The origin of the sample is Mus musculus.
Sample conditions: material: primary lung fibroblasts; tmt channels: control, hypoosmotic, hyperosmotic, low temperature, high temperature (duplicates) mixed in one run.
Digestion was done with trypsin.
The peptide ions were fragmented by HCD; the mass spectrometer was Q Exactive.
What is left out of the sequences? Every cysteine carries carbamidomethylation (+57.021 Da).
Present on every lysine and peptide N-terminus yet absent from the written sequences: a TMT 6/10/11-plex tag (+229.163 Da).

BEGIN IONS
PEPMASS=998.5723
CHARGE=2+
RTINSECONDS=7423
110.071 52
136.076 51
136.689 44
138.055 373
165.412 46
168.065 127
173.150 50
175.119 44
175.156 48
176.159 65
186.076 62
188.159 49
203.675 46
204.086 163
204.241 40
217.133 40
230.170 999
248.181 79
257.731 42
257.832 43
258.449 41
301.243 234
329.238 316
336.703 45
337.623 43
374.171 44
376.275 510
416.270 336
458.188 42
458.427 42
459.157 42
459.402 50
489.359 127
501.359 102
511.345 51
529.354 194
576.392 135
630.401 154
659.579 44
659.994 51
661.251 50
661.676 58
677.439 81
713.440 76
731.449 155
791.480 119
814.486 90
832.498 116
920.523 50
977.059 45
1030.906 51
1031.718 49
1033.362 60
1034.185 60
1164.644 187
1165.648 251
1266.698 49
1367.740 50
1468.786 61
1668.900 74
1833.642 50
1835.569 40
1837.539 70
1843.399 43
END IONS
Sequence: VSITTTPFENTSIK (prob. 99%)
Mods: only the fixed ones
Calculated monoisotopic mass: 1995.1294 Da
Mass error: +0.3 ppm
Cleavages seen: 12 of 13
From protein: Microtubule-associated serine/threonine-protein kinase 4 (Mast4, Q811L6)
Measured neutral mass: 1995.130 Da
Stretches of unproven order: P7-F8
Fragment annotation:
m/z 230.170: intact tag
m/z 301.243: a1
m/z 329.238: b1
m/z 374.171: int(PFE)
m/z 376.275: y1
m/z 416.270: b2
m/z 489.359: y2
m/z 501.359: a3
m/z 511.345: b3-18
m/z 529.354: b3
m/z 576.392: y3
m/z 630.401: b4
m/z 677.439: y4
m/z 713.440: b5-18
m/z 731.449: b5
m/z 791.480: y5
m/z 814.486: b6-18
m/z 832.498: b6
m/z 920.523: y6
m/z 1164.644: y8
m/z 1165.648: y8 iso1